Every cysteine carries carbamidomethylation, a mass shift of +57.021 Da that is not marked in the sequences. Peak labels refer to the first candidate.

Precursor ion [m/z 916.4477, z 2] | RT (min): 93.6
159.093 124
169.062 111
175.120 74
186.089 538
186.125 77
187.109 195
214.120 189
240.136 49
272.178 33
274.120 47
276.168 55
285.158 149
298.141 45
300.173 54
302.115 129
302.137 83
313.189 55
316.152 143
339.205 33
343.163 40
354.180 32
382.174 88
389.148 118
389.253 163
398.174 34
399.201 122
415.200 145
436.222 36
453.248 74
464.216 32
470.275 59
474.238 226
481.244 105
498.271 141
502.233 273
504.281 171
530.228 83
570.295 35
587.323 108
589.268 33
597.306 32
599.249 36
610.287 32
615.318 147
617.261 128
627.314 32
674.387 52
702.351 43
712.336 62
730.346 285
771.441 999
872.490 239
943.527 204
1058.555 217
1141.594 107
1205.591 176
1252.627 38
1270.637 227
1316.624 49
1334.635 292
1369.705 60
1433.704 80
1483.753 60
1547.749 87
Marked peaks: 771.441 (y7), 186.089 (b2), 1334.635 (y12), 872.490 (y8), 1270.637 (y12-CH4SO), 1058.555 (y10), 943.527 (y9), 214.120 (internal VN), 1205.591 (y11), 504.281 (y4), 389.253 (y3), 285.158 (b3), 498.271 (b5), 399.201 (b4), 169.062 (b2-NH3), 1141.594 (y11-CH4SO), 481.244 (b5-NH3), 382.174 (b4-NH3), 1547.749 (y14), 1433.704 (y13), 186.125 (internal VN-CO), 175.120 (y1), 1483.753 (y14-CH4SO), 1369.705 (y13-CH4SO), 470.275 (a5), 313.189 (internal VNV), 276.168 (y2), 674.387 (y6), 1316.624 (y12-H2O), 343.163 (internal NVE), 627.314 (b6), 610.287 (b6-NH3)
Proposed sequence: GQVNVEM(ox)DATPGIDLTR
ID confidence: 0.90
Close rivals: -
Mods: oxidation on M7 | Monoisotopic mass: 1830.8782 Da | Share of listed intensity explained: 63% | Backbone bonds with an ion: 14 of 16 | Source protein: Keratin, type I cytoskeletal 13 (KRT13, P13646) | Residues: 256-272

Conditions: organism=Homo sapiens. Sample conditions: material: saliva; clinical group: healthy; fraction: 4. The fragmentation method was HCD.